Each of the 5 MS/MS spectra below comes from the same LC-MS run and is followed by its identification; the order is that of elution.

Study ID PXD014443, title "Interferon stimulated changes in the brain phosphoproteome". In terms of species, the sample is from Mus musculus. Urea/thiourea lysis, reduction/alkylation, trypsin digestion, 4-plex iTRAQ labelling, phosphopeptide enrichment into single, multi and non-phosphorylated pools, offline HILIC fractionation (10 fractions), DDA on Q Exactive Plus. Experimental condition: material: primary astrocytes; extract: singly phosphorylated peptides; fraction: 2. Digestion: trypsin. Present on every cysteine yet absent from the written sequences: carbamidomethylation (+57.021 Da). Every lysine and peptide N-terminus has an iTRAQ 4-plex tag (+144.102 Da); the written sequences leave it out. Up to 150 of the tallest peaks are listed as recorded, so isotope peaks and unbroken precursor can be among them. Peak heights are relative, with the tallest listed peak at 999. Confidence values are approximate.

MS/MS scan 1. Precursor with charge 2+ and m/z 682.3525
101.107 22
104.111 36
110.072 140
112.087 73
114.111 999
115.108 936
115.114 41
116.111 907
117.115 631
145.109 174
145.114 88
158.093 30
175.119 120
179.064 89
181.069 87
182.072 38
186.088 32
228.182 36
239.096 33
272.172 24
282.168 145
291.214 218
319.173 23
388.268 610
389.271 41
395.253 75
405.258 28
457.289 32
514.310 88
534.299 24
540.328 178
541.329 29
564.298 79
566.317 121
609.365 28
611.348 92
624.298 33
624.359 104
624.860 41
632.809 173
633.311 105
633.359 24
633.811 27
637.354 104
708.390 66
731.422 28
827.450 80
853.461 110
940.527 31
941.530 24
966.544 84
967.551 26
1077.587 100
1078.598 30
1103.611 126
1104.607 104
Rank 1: HLGNAATS(ph)PK - 95%
Modifications: phosphorylation on S8
Share of listed intensity explained: 69%
Cleavages seen: 7 of 9
From protein: Zinc finger CCCH domain-containing protein 8 (Zc3h8, Q9JJ48)
Taxon: Mus musculus
Neutral mass: 1362.690 Da
Fragment annotation:
110.072: immonium H
114.111: tag reporter
115.108: tag reporter
115.114: tag reporter
116.111: tag reporter
117.115: tag reporter
145.109: tag ion
158.093: internal-NA-CO
186.088: internal-NA
282.168: b1
291.214: y1
388.268: y2
389.271: y2 isotope
395.253: b2
457.289: y3-H3PO4
566.317: b4
633.359: precursor-H3PO4^2+
637.354: b5
708.390: b6

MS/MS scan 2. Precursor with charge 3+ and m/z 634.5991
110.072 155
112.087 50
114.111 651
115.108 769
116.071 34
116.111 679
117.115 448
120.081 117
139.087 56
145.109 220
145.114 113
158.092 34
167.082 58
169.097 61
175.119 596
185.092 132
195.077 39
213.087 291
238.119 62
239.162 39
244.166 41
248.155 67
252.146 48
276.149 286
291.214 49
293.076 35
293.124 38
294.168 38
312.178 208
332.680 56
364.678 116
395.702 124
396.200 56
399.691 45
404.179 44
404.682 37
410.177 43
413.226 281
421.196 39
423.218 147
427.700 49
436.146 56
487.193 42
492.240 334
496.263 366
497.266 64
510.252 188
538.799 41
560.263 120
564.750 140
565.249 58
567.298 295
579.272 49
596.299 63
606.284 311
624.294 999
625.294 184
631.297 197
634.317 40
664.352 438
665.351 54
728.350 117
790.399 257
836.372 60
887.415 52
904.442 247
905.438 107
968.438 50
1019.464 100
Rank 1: MFSNPDNGS(ph)PAM(ox)THR - 99%
Modifications: phosphorylation on S9 and oxidation on M12
Share of listed intensity explained: 81%
Cleavages seen: 11 of 14
From protein: Electrogenic sodium bicarbonate cotransporter 1 (Slc4a4, O88343)
Taxon: Mus musculus
Neutral mass: 1900.775 Da
Fragment annotation:
110.072: immonium H
112.087: immonium R-NH3
114.111: tag reporter
115.108: tag reporter
116.111: tag reporter
117.115: tag reporter
120.081: immonium F
145.109: tag ion
158.092: y1-NH3
169.097: internal-PA
175.119: y1
185.092: internal-PD-CO
213.087: internal-PD
248.155: a1
276.149: b1
294.168: y2-H2O
312.178: y2
332.680: y6-CH4SO^2+
364.678: y6^2+
413.226: y3
423.218: b2
427.700: y8-H3PO4^2+
492.240: b3-H2O
496.263: y4-CH4SO
497.266: y4-CH4SO isotope
510.252: b3
560.263: y4
567.298: y5-CH4SO
596.299: a4
606.284: b4-H2O
624.294: b4
625.294: b4 isotope
631.297: y5
664.352: y6-CH4SO
665.351: y6-CH4SO isotope
728.350: y6
836.372: b6
968.438: y9-H3PO4

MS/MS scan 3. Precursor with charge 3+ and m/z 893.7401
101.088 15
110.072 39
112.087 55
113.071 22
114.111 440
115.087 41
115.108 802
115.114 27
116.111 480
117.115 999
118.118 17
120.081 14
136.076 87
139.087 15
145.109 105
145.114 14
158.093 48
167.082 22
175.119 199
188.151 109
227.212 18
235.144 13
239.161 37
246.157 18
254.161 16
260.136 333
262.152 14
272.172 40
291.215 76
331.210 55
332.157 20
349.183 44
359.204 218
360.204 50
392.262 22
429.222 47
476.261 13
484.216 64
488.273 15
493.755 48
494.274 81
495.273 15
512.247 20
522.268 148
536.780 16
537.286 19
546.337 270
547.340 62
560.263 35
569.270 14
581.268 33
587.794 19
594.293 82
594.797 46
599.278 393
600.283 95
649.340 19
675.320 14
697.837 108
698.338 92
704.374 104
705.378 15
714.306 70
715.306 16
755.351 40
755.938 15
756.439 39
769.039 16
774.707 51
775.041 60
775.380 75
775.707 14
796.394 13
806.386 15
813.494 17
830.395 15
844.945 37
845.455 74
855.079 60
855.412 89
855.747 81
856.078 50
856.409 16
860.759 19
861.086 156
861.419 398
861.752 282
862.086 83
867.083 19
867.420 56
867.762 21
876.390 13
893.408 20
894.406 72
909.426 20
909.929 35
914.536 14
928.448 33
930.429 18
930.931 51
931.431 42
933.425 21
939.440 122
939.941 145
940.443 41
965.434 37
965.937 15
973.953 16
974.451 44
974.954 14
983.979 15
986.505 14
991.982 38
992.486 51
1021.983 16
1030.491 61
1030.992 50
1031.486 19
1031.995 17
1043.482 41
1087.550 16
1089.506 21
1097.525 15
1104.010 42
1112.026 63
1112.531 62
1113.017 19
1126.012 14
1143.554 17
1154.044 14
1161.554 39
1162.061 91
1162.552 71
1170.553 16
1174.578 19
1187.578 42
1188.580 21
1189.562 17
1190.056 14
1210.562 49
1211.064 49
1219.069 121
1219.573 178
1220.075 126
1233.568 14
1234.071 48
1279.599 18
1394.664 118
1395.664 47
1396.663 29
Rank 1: DVYLS(ph)PRDDGYSTKDSYSSR - 99%
Modifications: phosphorylation on S5
Share of listed intensity explained: 72%
Cleavages seen: 15 of 19
Neutral mass: 2678.198 Da
Fragment annotation:
112.087: immonium R-NH3
114.111: tag reporter
115.108: tag reporter
115.114: tag reporter
116.111: tag reporter
117.115: tag reporter
118.118: tag reporter isotope
136.076: immonium Y
145.109: tag ion
158.093: y1-NH3
175.119: y1
254.161: internal-PR
260.136: b1
262.152: y2
331.210: a2
332.157: y3-NH3
349.183: y3
359.204: b2
360.204: b2 isotope
484.216: internal-PRDD
493.755: y7^2+
494.274: a3
495.273: a3 isotope
512.247: y4
522.268: b3
536.780: b8-H3PO4^2+
537.286: b8-H3PO4^2+ isotope
581.268: y5-H2O
587.794: y9^2+
594.293: b9-H3PO4^2+
594.797: b9-H3PO4^2+ isotope
599.278: y5
600.283: y5 isotope
697.837: y11^2+
698.338: y11^2+ isotope
704.374: b5-H3PO4
705.378: b5-H3PO4 isotope
714.306: y6
715.306: y6 isotope
755.351: y12^2+
861.086: precursor-H3PO4^3+
861.419: precursor-H3PO4^3+ isotope
861.752: precursor-H3PO4^3+ 2nd isotope
862.086: precursor-H3PO4^3+ 3rd isotope
930.429: y15-H2O^2+
930.931: y15-NH3^2+
931.431: y15-NH3^2+ isotope
939.440: y15^2+
939.941: y15^2+ isotope
940.443: y15^2+ 2nd isotope
973.953: y16-H3PO4^2+
974.451: b14-H2O^2+
974.954: b14-H2O^2+ isotope
986.505: y7
991.982: b15-H3PO4^2+
992.486: b15-H3PO4^2+ isotope
1030.491: y17-H3PO4^2+
1030.992: y17-H3PO4^2+ isotope
1031.486: y17-H3PO4^2+ 2nd isotope
1031.995: y17-H3PO4^2+ 3rd isotope
1087.550: y8
1112.026: y18-H3PO4^2+
1112.531: y18-H3PO4^2+ isotope
1161.554: y19-H3PO4^2+
1162.061: y19-H3PO4^2+ isotope
1162.552: y19-H3PO4^2+ 2nd isotope
1174.578: y9
1187.578: b9-H3PO4
1188.580: b9-H3PO4 isotope
1394.664: y11
1395.664: y11 isotope
1396.663: y11 2nd isotope

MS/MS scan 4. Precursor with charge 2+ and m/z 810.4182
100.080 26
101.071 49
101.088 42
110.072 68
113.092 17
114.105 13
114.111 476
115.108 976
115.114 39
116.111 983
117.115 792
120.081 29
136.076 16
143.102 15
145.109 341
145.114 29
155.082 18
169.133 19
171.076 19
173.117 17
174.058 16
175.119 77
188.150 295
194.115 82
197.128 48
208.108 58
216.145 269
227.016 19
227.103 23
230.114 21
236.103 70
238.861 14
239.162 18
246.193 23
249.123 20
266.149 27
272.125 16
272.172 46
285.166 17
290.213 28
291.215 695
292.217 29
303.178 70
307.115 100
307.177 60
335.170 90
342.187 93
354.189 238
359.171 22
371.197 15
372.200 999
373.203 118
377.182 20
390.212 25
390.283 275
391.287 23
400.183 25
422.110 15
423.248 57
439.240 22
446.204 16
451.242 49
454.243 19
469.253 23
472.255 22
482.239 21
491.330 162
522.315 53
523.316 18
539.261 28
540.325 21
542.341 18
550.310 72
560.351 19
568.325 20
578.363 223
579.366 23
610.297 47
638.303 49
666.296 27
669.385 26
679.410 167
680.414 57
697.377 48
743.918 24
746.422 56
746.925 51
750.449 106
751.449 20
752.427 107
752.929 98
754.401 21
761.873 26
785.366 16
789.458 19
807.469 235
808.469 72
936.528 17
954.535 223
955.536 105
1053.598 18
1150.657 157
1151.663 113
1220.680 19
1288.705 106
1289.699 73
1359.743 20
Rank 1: ASS(ph)PVFGATSTVK - 99%
Modifications: phosphorylation on S3
Share of listed intensity explained: 76%
Cleavages seen: 12 of 12
From protein: DNA endonuclease RBBP8 (Rbbp8, Q80YR6)
Taxon: Mus musculus
Neutral mass: 1618.822 Da
Fragment annotation:
114.105: tag reporter
114.111: tag reporter
115.108: tag reporter
115.114: tag reporter
116.111: tag reporter
117.115: tag reporter
120.081: immonium F
145.109: tag ion
169.133: internal-PV-CO
188.150: a1
197.128: internal-PV
216.145: b1
230.114: internal-GAT
285.166: b2-H2O
291.215: y1
292.217: y1 isotope
303.178: b2
372.200: b3-H3PO4
373.203: b3-H3PO4 isotope
377.182: internal-FGAT
390.283: y2
391.287: y2 isotope
469.253: b4-H3PO4
472.255: internal-PVFGA
491.330: y3
560.351: y4-H2O
568.325: b5-H3PO4
578.363: y4
579.366: y4 isotope
638.303: a5
666.296: b5
679.410: y5
680.414: y5 isotope
750.449: y6
751.449: y6 isotope
789.458: y7-H2O
807.469: y7
808.469: y7 isotope
936.528: y8-H2O
954.535: y8
955.536: y8 isotope
1053.598: y9
1150.657: y10
1151.663: y10 isotope

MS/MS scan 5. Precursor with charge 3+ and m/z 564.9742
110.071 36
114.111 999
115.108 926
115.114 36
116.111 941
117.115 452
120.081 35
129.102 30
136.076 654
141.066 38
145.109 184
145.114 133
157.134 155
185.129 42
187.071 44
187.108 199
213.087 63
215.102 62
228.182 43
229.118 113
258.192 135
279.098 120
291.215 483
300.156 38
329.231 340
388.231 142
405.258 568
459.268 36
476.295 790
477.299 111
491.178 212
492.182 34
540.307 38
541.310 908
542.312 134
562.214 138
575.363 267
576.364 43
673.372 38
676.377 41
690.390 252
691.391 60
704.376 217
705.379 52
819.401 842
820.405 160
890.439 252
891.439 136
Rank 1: LAPDYDALDVANK - 99%
Modifications: only the fixed ones
Share of listed intensity explained: 97%
Cleavages seen: 11 of 12
From protein: Large ribosomal subunit protein uL23 (Rpl23a, P62751)
Taxon: Mus musculus
Neutral mass: 1691.901 Da
Fragment annotation:
114.111: tag reporter
115.108: tag reporter
115.114: tag reporter
116.111: tag reporter
117.115: tag reporter
136.076: immonium Y
145.109: tag ion
157.134: internal-AL-CO
185.129: internal-AL
187.071: internal-DA
187.108: internal-DV-CO
213.087: internal-PD
215.102: internal-DV
229.118: internal-LD
258.192: b1
279.098: internal-DY
291.215: y1
300.156: internal-DAL
329.231: b2
388.231: y2-NH3
405.258: y2
459.268: y3-NH3
476.295: y3
477.299: y3 isotope
491.178: internal-PDYD
492.182: internal-PDYD isotope
541.310: b4
542.312: b4 isotope
562.214: internal-PDYDA
575.363: y4
576.364: y4 isotope
676.377: a5
690.390: y5
691.391: y5 isotope
704.376: b5
705.379: b5 isotope
819.401: b6
820.405: b6 isotope
890.439: b7
891.439: b7 isotope